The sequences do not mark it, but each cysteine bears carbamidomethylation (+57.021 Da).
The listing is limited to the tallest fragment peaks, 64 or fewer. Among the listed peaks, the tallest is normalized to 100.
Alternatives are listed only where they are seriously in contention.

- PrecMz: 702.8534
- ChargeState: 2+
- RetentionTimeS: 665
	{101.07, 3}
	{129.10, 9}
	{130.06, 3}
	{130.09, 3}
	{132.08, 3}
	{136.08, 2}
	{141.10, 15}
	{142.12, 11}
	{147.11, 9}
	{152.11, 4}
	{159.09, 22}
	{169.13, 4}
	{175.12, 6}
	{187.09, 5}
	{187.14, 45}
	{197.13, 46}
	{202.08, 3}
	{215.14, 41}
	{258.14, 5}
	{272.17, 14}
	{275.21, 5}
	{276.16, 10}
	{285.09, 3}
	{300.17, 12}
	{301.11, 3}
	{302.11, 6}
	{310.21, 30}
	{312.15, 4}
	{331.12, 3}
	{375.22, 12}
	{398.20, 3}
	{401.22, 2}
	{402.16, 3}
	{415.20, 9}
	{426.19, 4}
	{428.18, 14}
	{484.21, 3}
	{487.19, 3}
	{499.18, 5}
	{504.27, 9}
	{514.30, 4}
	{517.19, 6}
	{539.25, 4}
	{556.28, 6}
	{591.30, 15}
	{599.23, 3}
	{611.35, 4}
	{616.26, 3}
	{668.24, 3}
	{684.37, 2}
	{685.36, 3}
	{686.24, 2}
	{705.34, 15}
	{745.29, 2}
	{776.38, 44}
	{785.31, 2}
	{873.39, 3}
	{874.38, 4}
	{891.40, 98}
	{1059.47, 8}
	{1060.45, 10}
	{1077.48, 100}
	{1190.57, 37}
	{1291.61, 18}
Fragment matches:
  129.10 y1-H2O
  130.09 y1-NH3
  147.11 y1
  159.09 immonium W
  187.14 a2
  197.13 b2-H2O
  202.08 int(NS)
  215.14 b2
  258.14 y2-H2O
  272.17 int(LW-CO)
  276.16 y2
  300.17 int(LW)
  301.11 int(DAN)
  302.11 int(WD)
  310.21 b3-H2O
  331.12 int(NSE)
  375.22 y3
  401.22 int(TLW)
  402.16 int(ANSE)
  415.20 int(LWD)
  487.19 int(WDAN)
  504.27 y4
  514.30 b4
  539.25 y9 2+
  591.30 y5
  705.34 y6
  776.38 y7
  873.39 y8-H2O
  874.38 y8-NH3
  891.40 y8
  1059.47 y9-H2O
  1060.45 y9-NH3
  1077.48 y9
  1190.57 y10
  1291.61 y11
Peptide: ITLWDANSEVEK
Conf.: 99%
Mass error: -0.7 ppm
Bonds covered: 11 of 11
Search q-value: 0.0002
Neutral mass: 1403.692 Da
Residues the ladder does not order: none

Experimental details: Enzyme: trypsin. Acquisition was done on Orbitrap Fusion Lumos.